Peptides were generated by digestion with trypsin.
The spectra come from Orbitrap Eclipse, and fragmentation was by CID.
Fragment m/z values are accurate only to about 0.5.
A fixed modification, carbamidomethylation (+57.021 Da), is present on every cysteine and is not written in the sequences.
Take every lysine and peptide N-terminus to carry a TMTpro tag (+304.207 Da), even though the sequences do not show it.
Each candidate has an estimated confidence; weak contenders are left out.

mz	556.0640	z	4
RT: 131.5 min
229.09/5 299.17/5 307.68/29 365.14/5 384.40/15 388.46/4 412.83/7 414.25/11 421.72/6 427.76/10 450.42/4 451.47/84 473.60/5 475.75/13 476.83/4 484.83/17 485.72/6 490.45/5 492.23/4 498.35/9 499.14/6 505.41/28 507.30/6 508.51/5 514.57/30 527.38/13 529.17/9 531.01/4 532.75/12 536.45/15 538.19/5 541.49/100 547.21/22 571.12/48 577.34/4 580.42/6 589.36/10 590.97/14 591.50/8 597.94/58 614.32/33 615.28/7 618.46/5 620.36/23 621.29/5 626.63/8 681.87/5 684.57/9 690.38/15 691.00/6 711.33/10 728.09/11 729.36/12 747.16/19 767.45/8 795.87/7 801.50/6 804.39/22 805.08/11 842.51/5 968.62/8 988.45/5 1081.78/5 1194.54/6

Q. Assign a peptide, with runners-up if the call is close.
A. {"DSIFSNLIGQLDYK": "firm, 99%"}

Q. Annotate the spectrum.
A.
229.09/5[none] 299.17/5[none] 307.68/29[y2^2] 365.14/5[none] 384.40/15[b4^2] 388.46/4[none] 412.83/7[none] 414.25/11[none] 421.72/6[y4^2] 427.76/10[b5^2] 450.42/4[none] 451.47/84[y1] 473.60/5[none] 475.75/13[none] 476.83/4[none] 484.83/17[b6^2] 485.72/6[none] 490.45/5[none] 492.23/4[none] 498.35/9[none] 499.14/6[none] 505.41/28[none] 507.30/6[b2] 508.51/5[none] 514.57/30[y6^2] 527.38/13[none] 529.17/9[none] 531.01/4[none] 532.75/12[none] 536.45/15[none] 538.19/5[none] 541.49/100[b7^2] 547.21/22[none] 571.12/48[y7^2] 577.34/4[none] 580.42/6[none] 589.36/10[none] 590.97/14[none] 591.50/8[none] 597.94/58[b8^2] 614.32/33[y2] 615.28/7[y2 isotope] 618.46/5[none] 620.36/23[b3] 621.29/5[b3 isotope] 626.63/8[b9^2] 681.87/5[none] 684.57/9[y9^2] 690.38/15[b10^2] 691.00/6[none] 711.33/10[y3-H2O] 728.09/11[y10^2] 729.36/12[y3] 747.16/19[b11^2] 767.45/8[b4] 795.87/7[none] 801.50/6[y11^2] 804.39/22[b12^2] 805.08/11[none] 842.51/5[y4] 968.62/8[b6] 988.45/5[none] 1081.78/5[none] 1194.54/6[b8]

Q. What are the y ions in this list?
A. y1, y2, y3, y4, y6, y7, y9, y10 and y11.

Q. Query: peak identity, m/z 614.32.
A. The ion at m/z 614.32 is y2, corresponding to the last 2 residues (YK), charge 1+.